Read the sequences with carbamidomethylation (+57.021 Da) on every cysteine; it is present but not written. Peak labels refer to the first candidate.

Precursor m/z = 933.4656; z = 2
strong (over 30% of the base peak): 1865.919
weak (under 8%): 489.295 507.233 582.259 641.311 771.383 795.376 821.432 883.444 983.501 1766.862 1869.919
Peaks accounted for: [(983.501, "y8"), (1766.862, "y15"), (641.311, "b6"), (883.444, "b8 +EL"), (1865.919, "precursor")]
Ranked matches:
  VPEISDELYKIDDAMK (confidence 0.60)
Precursor neutral mass: 1864.917 Da

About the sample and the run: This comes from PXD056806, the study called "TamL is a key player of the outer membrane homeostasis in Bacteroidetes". Species sampled: Flavobacterium johnsoniae. Sample details: medium: CYE medium. Proteins were cut into peptides with trypsin. Source instrument: timsTOF Pro.